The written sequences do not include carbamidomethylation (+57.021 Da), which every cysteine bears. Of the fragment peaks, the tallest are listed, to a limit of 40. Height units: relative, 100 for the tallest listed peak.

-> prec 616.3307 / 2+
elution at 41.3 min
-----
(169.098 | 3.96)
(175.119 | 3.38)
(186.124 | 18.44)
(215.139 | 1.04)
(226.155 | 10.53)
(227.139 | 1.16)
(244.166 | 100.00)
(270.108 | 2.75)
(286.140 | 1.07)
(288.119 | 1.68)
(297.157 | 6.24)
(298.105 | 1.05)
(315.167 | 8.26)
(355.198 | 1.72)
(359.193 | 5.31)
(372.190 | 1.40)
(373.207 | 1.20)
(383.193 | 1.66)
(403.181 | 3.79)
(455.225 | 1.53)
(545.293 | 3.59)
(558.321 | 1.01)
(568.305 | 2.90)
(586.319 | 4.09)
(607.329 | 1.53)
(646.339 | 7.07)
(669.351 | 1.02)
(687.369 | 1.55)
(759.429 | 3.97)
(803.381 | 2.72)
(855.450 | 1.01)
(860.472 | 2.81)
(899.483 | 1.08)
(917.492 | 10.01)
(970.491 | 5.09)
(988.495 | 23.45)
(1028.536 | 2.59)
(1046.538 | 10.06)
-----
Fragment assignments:
* 244.166 = y2 +PK
* 359.193 = y3 +D
* 545.293 = y5 +SV
* 646.339 = y6 +T
* 759.429 = y7 +I
* 860.472 = y8 +T
* 917.492 = y9 +G
* 1046.538 = y10 +E
* 186.124 = b2 +GK
* 315.167 = b3 +E
* 372.190 = b4 +G
* 586.319 = b6 +TI
* 687.369 = b7 +T
* 988.495 = b10 +SVD
* 226.155 = y2-H2O
* 227.139 = y2-NH3
* 899.483 = y9-H2O
* 1028.536 = y10-H2O
* 169.098 = b2-NH3
* 297.157 = b3-H2O
* 455.225 = b5-H2O
* 568.305 = b6-H2O
* 669.351 = b7-H2O
* 855.450 = b9-H2O
* 970.491 = b10-H2O
* 558.321 = a6
* 607.329 = p-H2O++
* 215.139 = int. TI
* 270.108 = int. EGT-H2O
* 288.119 = int. EGT
* 373.207 = int. GTIT
* 403.181 = int. TSVD
Match: GKEGTITSVDPK
Conf.: very strong
Formula: C52H90N14O20
Theoretical neutral mass: 1230.6456 Da
Share of listed intensity explained: 96%
Backbone bonds with an ion: 8 of 11
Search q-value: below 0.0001
Protein's organism: Ruegeria pomeroyi
Neutral mass: 1230.647 Da

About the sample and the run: Species listed for the study: Alteromonas macleodii and Ruegeria pomeroyi DSS-3. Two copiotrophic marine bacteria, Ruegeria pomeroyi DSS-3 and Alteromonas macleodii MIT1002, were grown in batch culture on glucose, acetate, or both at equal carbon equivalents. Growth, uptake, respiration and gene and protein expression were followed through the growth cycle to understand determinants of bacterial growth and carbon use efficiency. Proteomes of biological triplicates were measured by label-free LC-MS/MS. The sample: strain: DSS-3; material: cells; medium: acetate. Peptides were generated by digestion with trypsin. Mass spectrometer: Orbitrap Fusion.